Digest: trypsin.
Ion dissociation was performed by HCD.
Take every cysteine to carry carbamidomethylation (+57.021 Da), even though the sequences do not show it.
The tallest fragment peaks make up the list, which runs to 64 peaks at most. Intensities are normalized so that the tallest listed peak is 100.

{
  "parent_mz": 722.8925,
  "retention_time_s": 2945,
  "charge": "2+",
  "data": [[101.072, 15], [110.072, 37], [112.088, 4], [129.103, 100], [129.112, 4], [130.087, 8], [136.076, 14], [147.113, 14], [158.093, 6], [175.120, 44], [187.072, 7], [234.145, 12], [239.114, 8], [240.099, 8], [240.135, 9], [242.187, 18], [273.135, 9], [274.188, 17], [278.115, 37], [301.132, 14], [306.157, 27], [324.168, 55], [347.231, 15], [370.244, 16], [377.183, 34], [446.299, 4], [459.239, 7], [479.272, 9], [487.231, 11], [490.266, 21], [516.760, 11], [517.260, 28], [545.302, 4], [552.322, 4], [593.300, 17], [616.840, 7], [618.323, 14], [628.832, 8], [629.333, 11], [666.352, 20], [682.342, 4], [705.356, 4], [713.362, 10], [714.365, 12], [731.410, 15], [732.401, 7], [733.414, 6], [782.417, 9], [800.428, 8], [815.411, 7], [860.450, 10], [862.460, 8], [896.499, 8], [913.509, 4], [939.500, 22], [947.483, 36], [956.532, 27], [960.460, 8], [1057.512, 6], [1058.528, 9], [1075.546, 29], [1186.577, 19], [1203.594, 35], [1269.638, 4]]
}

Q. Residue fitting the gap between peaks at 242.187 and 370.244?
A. Peak-to-peak difference 128.057; matches glutamine (Q), residue mass 128.059.

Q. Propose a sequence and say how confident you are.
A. {"LKQQSELQSQ(deam)VR": 0.95}

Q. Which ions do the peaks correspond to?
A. 101.07: immonium Q, 112.09: immonium R-NH3, 129.11: immonium R, 158.09: y1-NH3, 175.12: y1, 242.19: b2, 274.19: y2, 370.24: b3, 490.27: y4, 593.30: y10-H2O++, 618.32: y5, 666.35: y11++, 731.41: y6, 860.45: y7, 947.48: y8, 1075.55: y9, 1186.58: y10-NH3, 1203.59: y10

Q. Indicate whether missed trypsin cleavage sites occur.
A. Uncut after K2; total 1.

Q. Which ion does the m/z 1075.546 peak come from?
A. Ion: y9. m/z: 1075.546. Corresponds to the last 9 residues (QSELQSQVR), charge 1+.

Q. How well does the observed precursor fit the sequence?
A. By calculation the m/z is 722.8914, which means an error of +1.6 ppm.

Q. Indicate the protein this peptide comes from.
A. LIM and SH3 domain protein 1 (LASP1, Q14847), residues 74 to 85.